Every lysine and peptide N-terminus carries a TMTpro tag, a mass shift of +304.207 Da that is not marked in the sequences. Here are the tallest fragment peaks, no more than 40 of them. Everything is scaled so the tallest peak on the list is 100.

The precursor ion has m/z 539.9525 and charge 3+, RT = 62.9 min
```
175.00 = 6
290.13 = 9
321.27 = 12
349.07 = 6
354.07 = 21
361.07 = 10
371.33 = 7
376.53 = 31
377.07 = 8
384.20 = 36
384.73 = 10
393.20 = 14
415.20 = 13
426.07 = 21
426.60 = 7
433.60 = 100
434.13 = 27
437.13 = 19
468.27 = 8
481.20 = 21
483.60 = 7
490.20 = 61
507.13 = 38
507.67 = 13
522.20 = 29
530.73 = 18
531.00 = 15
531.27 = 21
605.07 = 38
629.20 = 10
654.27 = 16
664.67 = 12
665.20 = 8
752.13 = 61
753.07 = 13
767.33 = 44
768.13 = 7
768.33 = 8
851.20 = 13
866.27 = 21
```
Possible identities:
- VSYLVFDEADR 0.99
Molecular formula: C67[13C]7H113N15[15N]2O23
Calculated monoisotopic mass: 1616.8371 Da
Precursor mass error: -0.9 ppm
Intensity explained: 63%
Backbone bonds with an ion: 8 of 10
Protein match: ATP-dependent RNA helicase DDX42 (DDX42, Q86XP3)
Precursor neutral mass: 1616.836 Da
Order taken from the database: V1-Y3
Ion assignments:
b5^2 433.60
y4 490.20
y6 752.13
b4 767.33
y5 605.07
b6^2 507.13
b4^2 384.20
y6^2 376.53
y7^2 426.07
b5 866.27
b3 654.27
y6 13C 753.07
y7 851.20
b9^2 664.67
y3 361.07
b8^2 629.20
y1 175.00

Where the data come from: organism=Homo sapiens. Sample details: material: pluripotent stem cell chromatin; extract: anti-PCGF3+5 chromatin immunoprecipitation (RIME). Digestion was done with trypsin. Note that the data were acquired on Orbitrap Fusion Lumos with CID fragmentation. Fragment m/z values are accurate only to about 0.5.